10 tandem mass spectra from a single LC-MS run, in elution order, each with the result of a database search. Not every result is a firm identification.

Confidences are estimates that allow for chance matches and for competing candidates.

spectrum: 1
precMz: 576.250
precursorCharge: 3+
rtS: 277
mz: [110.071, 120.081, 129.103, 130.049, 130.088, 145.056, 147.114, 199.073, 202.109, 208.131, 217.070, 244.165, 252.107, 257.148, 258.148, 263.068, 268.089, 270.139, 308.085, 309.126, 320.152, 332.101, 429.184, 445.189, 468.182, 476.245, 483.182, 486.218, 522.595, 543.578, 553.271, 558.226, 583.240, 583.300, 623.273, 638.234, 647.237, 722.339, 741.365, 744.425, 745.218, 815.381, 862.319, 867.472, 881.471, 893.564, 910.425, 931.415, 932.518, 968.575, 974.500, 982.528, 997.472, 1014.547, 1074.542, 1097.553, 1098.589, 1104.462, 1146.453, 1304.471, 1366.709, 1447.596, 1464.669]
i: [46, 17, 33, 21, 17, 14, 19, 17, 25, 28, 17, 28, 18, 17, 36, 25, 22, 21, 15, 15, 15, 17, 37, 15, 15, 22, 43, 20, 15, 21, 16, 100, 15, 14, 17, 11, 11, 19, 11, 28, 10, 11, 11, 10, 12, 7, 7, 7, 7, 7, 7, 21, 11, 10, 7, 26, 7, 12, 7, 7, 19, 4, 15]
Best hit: M[Oxidation]DSS[Phospho]LDTHNIELQK
Confidence in the match: weak, 50%
Not ruled out: M[Oxidation]DS[Phospho]SLDTHNIELQK, weak, 50%
The fragments leave the site open.
Peak assignments, assuming the first: imm. H = 110.071 | y2-17 = 258.148 | y1-18 = 129.103 | y6 = 744.425 | y9 = 1097.553 | b2 = 263.068 | y8 = 982.528 | y12-98 = 1366.709 | y1 = 147.114 | y1-17 = 130.088 | internal-DTHN = 468.182 | y12 = 1464.669 | y7 = 881.471 | b6-98 = 647.237 | y13-98^2 = 741.365 | b6 = 745.218

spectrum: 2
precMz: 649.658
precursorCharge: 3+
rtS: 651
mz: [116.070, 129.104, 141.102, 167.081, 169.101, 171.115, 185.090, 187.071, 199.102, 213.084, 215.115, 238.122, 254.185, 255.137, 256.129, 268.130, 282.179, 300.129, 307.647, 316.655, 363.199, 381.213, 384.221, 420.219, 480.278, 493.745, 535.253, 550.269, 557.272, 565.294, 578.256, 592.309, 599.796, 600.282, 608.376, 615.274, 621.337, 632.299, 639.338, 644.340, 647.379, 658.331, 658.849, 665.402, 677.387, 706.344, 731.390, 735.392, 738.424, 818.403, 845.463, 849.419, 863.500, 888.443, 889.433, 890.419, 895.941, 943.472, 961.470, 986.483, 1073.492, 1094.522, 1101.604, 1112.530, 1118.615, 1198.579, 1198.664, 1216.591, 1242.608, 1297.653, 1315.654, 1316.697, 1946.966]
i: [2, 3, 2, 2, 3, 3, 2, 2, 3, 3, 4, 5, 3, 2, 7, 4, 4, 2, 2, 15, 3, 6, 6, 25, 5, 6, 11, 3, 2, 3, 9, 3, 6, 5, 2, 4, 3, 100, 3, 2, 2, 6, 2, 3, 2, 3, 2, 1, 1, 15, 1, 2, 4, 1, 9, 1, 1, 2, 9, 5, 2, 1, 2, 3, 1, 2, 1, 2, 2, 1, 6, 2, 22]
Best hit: TPS[Phospho]LVKPSAPASVPDSTGR
Confidence in the match: moderate, 70%
Not ruled out: T[Phospho]PSLVKPSAPASVPDSTGR, very weak, 30%
The fragments leave the site open.
Peak assignments, assuming the first: y6 = 632.299 | y4 = 420.219 | y8 = 818.403 | y6^2 = 316.655 | y5 = 535.253 | y9 = 889.433 | b5 = 578.256 | b9 = 961.470 | internal-PSA = 256.129 | b13 = 1315.654 | internal-KPSA = 384.221 | b12-18^2 = 599.796 | b13^2 = 658.331 | b4-98 = 381.213 | y10^2 = 493.745 | y10 = 986.483 | b12-17^2 = 600.282 | b5-98 = 480.278 | b9-98 = 863.500 | y2-17 = 215.115 | y5^2 = 268.130 | y6-17 = 615.274 | b11^2 = 565.294 | b11-17 = 1112.530 | a2 = 171.115 | b6 = 706.344 | b12-18 = 1198.579 | b17-18^2 = 849.419 | b6-98 = 608.376 | b12 = 1216.591 | y6-18^2 = 307.647 | internal-PS-18 = 167.081 | internal-PS = 185.090 | b9-18 = 943.472 | b13-18 = 1297.653 | b12-98 = 1118.615

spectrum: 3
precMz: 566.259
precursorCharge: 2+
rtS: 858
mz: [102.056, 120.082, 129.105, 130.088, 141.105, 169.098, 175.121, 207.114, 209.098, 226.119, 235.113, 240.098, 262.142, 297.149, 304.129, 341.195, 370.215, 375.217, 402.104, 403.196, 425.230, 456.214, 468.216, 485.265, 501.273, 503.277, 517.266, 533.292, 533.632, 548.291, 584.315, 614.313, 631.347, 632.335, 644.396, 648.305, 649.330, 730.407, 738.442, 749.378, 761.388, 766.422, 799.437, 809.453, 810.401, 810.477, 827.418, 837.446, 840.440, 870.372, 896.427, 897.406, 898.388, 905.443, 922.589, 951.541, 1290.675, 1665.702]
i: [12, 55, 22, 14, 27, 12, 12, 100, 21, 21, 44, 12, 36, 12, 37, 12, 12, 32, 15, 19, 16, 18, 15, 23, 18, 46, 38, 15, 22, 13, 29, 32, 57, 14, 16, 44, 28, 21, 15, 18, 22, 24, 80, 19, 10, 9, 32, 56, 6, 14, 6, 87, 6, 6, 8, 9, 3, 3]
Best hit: SFS[Phospho]VQQIDK
Confidence in the match: very strong, 99%
Peak assignments: a2 = 207.114 | y7 = 897.406 | y7-98 = 799.437 | y5 = 631.347 | imm. F = 120.082 | y4 = 503.277 | prec-98^2 = 517.266 | b3-98 = 304.129 | y2 = 262.142 | y3 = 375.217 | y5-17 = 614.313 | y4-18 = 485.265 | y6 = 730.407 | b4-98 = 403.196 | b3 = 402.104 | y1-17 = 130.088 | b7 = 870.372

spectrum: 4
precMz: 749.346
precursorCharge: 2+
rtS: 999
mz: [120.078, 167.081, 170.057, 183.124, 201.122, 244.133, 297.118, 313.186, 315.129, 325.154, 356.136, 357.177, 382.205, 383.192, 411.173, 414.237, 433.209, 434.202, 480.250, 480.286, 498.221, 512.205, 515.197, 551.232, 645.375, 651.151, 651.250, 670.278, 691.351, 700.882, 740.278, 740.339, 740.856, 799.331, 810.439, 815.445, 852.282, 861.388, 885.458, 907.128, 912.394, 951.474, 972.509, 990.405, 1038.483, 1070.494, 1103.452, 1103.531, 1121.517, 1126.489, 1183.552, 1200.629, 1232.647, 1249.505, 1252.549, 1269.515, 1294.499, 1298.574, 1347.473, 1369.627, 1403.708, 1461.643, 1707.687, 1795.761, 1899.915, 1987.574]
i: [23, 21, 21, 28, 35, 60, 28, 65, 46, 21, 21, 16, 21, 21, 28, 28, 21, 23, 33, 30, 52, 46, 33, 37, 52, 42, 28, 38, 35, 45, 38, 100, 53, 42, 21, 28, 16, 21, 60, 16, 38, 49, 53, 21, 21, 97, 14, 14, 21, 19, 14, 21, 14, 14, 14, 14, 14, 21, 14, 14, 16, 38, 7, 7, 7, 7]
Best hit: QADISALESATPS[Phospho]K
Confidence in the match: very strong, 99%
Peak assignments: prec-18^2 = 740.339 | y10 = 1070.494 | y3-98 = 313.186 | y9-98 = 885.458 | y10-98 = 972.509 | b5-17 = 498.221 | b3 = 315.129 | y4 = 512.205 | y7 = 799.331 | y6 = 670.278 | y8 = 912.394 | b3-18 = 297.118 | y4-98 = 414.237 | y12-98 = 1200.629 | y12 = 1298.574 | internal-SATP = 357.177 | y11 = 1183.552 | y13 = 1369.627

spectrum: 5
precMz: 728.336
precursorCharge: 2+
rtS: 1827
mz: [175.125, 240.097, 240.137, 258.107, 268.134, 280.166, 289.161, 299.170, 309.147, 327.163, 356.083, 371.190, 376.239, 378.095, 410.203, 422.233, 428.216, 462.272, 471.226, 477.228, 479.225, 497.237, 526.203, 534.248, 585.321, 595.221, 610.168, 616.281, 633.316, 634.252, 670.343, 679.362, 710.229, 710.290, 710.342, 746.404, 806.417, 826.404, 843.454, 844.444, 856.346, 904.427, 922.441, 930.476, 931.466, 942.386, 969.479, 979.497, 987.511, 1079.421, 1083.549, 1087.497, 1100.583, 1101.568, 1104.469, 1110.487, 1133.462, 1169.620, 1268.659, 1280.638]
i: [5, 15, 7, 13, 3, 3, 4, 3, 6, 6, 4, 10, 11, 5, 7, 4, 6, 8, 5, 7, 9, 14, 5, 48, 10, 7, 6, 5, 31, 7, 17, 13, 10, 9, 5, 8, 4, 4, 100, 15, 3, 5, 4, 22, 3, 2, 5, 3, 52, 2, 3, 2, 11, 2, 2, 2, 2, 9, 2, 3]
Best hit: STS[Phospho]LGSPIVGGMNR
Confidence in the match: moderate, 70%
Not ruled out: S[Phospho]TSLGSPIVGGMNR, very weak, 15%; ST[Phospho]SLGSPIVGGMNR, very weak, 10%
The fragments leave the site open.
Peak assignments, assuming the first: y8 = 843.454 | y10 = 987.511 | y5 = 534.248 | y6 = 633.316 | y9 = 930.476 | b3-98 = 258.107 | y11 = 1100.583 | b4-98 = 371.190 | y12-98 = 1169.620 | y7 = 746.404 | y4 = 477.228 | b6-18 = 595.221 | b5-98 = 428.216 | y6-17 = 616.281 | b9-18 = 904.427 | y10-18 = 969.479 | b3 = 356.083 | y8^2 = 422.233 | b9 = 922.441 | y2 = 289.161 | y11-17 = 1083.549

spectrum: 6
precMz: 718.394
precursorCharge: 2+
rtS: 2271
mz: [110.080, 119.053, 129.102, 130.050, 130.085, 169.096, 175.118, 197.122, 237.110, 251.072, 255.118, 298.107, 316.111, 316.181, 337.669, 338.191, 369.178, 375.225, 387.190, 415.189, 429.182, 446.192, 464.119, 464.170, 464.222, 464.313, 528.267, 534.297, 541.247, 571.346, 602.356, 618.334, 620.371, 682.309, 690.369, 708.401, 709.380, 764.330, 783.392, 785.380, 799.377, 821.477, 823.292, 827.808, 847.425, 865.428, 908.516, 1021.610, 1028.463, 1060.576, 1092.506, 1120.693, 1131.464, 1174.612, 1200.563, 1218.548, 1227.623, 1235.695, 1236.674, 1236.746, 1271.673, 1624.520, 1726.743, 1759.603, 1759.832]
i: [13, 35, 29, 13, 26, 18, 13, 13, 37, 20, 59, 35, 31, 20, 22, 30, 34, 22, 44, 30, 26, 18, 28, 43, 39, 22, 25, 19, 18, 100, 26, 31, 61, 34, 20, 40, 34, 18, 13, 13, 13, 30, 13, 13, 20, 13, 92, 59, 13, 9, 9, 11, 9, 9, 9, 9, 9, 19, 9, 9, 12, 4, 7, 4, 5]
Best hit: EADVISLHPVLDK
Confidence in the match: very strong, 99%
Peak assignments: y5 = 571.346 | y8 = 908.516 | y9 = 1021.610 | a4 = 387.190 | y6 = 708.401 | b3-18 = 298.107 | prec-18^2 = 709.380 | b3 = 316.111 | y7 = 821.477 | b4 = 415.189 | y1-18 = 129.102 | y1-17 = 130.085 | b5 = 528.267 | y3 = 375.225 | b8-18 = 847.425 | y11 = 1235.695 | b8 = 865.428 | b12-18 = 1271.673 | y10 = 1120.693

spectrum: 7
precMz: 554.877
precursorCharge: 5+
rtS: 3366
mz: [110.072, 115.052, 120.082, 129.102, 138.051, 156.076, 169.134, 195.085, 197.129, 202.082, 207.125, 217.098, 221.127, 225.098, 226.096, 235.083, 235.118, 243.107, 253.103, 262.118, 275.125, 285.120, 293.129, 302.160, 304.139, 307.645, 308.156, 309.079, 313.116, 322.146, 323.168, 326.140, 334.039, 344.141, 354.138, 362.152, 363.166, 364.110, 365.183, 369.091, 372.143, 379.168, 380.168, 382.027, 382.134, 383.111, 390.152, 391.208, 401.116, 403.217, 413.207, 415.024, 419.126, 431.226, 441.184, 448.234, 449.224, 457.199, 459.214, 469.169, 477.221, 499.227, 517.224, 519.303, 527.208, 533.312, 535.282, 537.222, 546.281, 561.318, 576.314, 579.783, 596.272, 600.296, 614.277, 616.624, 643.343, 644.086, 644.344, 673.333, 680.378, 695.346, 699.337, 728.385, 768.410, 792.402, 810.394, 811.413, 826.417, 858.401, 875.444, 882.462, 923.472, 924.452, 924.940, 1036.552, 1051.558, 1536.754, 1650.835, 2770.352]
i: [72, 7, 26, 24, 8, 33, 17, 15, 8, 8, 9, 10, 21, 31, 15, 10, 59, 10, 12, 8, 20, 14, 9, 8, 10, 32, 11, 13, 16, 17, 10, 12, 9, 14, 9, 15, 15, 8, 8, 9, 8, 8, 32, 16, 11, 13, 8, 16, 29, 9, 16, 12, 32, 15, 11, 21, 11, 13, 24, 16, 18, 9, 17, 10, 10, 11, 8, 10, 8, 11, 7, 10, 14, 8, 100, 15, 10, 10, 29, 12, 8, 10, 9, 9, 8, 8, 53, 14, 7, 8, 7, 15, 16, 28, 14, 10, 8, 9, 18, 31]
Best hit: VDSQS[Phospho]SLKPVGHGITFNLPVPHSHH
Confidence in the match: very weak, 30%
Not ruled out: VDS[Phospho]QSSLKPVGHGITFNLPVPHSHH, very weak, 30%; VDSQSS[Phospho]LKPVGHGITFNLPVPHSHH, very weak, 25%
The fragments leave the site open.
Peak assignments, assuming the first: y5 = 614.277 | imm. H = 110.072 | y7 = 810.394 | y1 = 156.076 | y3 = 380.168 | y5^2 = 307.645 | prec = 2770.352 | b17^2 = 924.452 | imm. F = 120.082 | y2-18 = 275.125 | y4 = 517.224 | y8 = 923.472 | internal-PVGH = 391.208 | b17^3 = 616.624 | internal-TFN = 363.166 | y3-18 = 362.152 | y5-18 = 596.272 | y6-18 = 695.346 | y13^2 = 728.385 | b7-98 = 699.337 | y7-18 = 792.402 | prec-98^5 = 535.282 | b16-18^2 = 858.401 | b17-98^2 = 875.444

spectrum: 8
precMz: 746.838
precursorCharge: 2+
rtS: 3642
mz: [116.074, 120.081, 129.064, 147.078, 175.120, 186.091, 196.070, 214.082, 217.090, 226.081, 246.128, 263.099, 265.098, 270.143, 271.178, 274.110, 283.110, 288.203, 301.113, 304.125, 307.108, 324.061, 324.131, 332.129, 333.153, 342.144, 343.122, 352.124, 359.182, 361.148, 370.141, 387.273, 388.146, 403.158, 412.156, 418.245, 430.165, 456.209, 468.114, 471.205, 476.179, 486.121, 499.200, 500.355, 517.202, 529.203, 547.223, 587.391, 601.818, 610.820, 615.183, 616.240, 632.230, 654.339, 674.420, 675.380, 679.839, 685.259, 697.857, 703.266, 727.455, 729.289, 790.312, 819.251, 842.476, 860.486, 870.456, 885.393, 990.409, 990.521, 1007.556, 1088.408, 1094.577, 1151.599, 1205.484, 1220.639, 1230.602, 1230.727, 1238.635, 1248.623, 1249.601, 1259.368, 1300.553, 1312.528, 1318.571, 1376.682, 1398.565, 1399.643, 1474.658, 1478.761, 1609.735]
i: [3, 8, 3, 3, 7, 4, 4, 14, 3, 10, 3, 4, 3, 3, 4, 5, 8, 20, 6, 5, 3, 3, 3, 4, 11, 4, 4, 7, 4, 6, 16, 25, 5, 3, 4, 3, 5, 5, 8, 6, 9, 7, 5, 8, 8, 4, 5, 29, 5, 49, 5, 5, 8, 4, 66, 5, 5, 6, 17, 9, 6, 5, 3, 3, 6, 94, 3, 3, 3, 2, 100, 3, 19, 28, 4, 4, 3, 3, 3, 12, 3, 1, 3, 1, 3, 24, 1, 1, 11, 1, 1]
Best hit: SSS[Phospho]GSFDASSIVLR
Confidence in the match: moderate, 65%
Not ruled out: SS[Phospho]SGSFDASSIVLR, very weak, 30%; S[Phospho]SSGSFDASSIVLR, very weak, 5%
The fragments leave the site open.
Peak assignments, assuming the first: y9 = 1007.556 | y8 = 860.486 | y6 = 674.420 | y12-98^2 = 610.820 | y5 = 587.391 | y11 = 1151.599 | y3 = 387.273 | y2 = 288.203 | y10 = 1094.577 | prec-98^2 = 697.857 | imm. F = 120.081 | y4 = 500.355 | b5-18 = 468.114 | y1 = 175.120 | b5 = 486.121 | b4-98 = 301.113 | y8-18 = 842.476 | y7-18 = 727.455 | b5-98 = 388.146 | b6-18 = 615.183 | y12-98 = 1220.639 | y2-17 = 271.178 | y13-98^2 = 654.339 | b12 = 1205.484 | b3-18 = 324.061 | b8 = 819.251 | a2 = 147.078 | b11-18 = 1088.408 | b13-18 = 1300.553 | b13 = 1318.571 | y9-17 = 990.521

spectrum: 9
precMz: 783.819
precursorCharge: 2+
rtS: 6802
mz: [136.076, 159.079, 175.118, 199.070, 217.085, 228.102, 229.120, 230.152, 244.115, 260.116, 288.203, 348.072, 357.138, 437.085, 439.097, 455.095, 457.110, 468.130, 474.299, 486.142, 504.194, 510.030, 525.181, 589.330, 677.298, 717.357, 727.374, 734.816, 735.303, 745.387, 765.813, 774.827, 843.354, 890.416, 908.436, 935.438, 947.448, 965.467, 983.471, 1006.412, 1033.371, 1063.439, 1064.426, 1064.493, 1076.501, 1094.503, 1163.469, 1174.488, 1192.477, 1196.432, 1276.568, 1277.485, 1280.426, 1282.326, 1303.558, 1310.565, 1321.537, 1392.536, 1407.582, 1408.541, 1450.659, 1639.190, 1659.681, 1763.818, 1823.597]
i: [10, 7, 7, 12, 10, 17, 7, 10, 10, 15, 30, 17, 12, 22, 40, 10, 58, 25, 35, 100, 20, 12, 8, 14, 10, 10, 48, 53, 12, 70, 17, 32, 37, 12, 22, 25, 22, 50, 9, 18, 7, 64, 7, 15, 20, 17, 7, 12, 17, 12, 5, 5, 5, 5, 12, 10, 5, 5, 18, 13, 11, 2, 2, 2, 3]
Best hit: ASSEEGYSS[Phospho]DSVLR
Confidence in the match: strong, 85%
Not ruled out: ASSEEGYS[Phospho]SDSVLR, very weak, 10%
The fragments leave the site open.
Peak assignments, assuming the first: y7-98 = 745.387 | y9 = 1063.439 | y9-98 = 965.467 | y7 = 843.354 | y4 = 474.299 | prec-18^2 = 774.827 | y2 = 288.203 | y8-98 = 908.436 | b5 = 504.194 | y8 = 1006.412 | y10 = 1192.477 | b3-18 = 228.102 | y10-98 = 1094.503 | y5 = 589.330 | y12 = 1408.541 | b4-18 = 357.138 | y10-18 = 1174.488 | imm. Y = 136.076 | y12-98 = 1310.565 | b2 = 159.079 | y1 = 175.118 | y11 = 1321.537 | b13 = 1392.536

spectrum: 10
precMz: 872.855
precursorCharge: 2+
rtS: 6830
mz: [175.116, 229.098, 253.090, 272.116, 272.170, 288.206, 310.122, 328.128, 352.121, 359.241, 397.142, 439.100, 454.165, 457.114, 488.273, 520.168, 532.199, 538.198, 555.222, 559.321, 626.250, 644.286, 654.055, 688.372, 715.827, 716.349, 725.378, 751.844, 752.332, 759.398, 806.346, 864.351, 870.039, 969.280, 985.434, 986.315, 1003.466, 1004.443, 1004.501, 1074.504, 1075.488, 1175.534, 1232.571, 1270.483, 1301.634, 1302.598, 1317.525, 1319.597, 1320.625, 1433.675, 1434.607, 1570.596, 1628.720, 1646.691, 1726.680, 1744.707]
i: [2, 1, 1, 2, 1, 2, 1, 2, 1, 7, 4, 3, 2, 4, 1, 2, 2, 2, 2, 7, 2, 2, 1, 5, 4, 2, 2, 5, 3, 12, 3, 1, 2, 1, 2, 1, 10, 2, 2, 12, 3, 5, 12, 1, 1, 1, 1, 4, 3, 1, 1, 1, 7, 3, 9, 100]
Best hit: GSS[Phospho]NSGTAEDAEAEAIR
Confidence in the match: moderate, 75%
Not ruled out: GSSNS[Phospho]GTAEDAEAEAIR, very weak, 10%; GS[Phospho]SNSGTAEDAEAEAIR, very weak, 10%
The fragments leave the site open.
Peak assignments, assuming the first: prec = 1744.707 | y10 = 1074.504 | y7 = 759.398 | y12 = 1232.571 | y9 = 1003.466 | y3 = 359.241 | y5 = 559.321 | y11 = 1175.534 | y6 = 688.372 | y15-98^2 = 751.844 | y13 = 1319.597 | y2 = 288.206 | b4-98 = 328.128 | y1 = 175.116 | b10 = 986.315 | prec-17^2 = 864.351 | b10-17 = 969.280 | y13-17 = 1302.598 | b16 = 1570.596 | y14 = 1433.675

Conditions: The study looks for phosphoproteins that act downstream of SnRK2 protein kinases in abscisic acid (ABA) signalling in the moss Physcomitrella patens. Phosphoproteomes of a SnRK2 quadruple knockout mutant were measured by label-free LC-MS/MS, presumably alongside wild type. Sample conditions: organism: Physcomitrella patens. Enzymatic digestion was performed using trypsin. Measured on TripleTOF 5600.